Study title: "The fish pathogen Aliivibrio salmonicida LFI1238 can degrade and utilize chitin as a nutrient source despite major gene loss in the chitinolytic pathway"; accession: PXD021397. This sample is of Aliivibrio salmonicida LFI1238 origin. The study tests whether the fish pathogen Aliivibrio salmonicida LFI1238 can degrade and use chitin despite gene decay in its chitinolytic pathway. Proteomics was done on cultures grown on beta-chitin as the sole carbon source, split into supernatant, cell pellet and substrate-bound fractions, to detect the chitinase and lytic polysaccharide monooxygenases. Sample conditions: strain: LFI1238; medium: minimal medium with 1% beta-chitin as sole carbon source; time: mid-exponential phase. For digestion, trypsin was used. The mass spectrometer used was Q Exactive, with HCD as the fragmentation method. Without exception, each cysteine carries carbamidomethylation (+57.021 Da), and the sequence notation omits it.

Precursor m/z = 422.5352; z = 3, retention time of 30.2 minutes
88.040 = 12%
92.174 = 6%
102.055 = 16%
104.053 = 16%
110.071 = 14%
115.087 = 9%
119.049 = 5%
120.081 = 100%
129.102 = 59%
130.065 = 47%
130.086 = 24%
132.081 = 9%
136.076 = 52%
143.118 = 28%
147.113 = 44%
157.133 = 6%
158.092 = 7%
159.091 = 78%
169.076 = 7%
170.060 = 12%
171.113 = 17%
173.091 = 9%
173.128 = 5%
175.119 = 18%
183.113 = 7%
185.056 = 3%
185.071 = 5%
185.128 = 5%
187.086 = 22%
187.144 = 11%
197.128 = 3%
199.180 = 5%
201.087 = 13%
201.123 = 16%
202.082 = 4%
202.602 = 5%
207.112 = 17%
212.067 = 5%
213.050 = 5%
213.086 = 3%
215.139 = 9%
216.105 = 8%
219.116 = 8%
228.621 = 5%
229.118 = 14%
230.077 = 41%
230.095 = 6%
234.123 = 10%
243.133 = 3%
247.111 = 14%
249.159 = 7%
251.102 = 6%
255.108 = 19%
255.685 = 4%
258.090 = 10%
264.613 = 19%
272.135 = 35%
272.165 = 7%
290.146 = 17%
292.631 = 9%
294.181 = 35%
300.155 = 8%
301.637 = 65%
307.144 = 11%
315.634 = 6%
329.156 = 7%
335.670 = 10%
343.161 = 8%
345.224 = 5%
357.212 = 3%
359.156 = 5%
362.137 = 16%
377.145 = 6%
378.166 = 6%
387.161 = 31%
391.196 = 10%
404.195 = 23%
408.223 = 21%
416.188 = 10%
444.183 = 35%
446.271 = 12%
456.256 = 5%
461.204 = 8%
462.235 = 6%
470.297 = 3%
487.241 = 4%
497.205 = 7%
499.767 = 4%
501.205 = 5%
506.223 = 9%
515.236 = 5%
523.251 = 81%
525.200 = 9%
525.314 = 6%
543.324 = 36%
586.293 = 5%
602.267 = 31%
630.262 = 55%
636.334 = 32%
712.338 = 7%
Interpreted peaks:
147.11 → y1
294.18 → y2
408.22 → y3
523.25 → y4
636.33 → y5
272.14 → b2
387.16 → b3
444.18 → b4
630.26 → b5
315.63 → b5++
129.10 → y1-H2O
130.09 → y1-NH3
391.20 → y3-NH3
506.22 → y4-NH3
255.11 → b2-NH3
88.04 → a1
416.19 → a4
602.27 → a5
329.16 → int RN(+0.98)G
343.16 → int IDN
377.15 → int DNF
515.24 → int RN(+0.98)GW
120.08 → immonium F
159.09 → immonium W
Call: DRN(+0.98)GWIDNFK (almost certain, 99%)
Modified residues: deamidation on N3
Formula: C56H80N16O18
Explained intensity: 46%
Bonds covered: 8 of 9
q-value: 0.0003
Protein: Exported protein (VSAL_I2192, B6EIK7)
Position in protein: 292-301
Order not shown by the fragments: D1-R2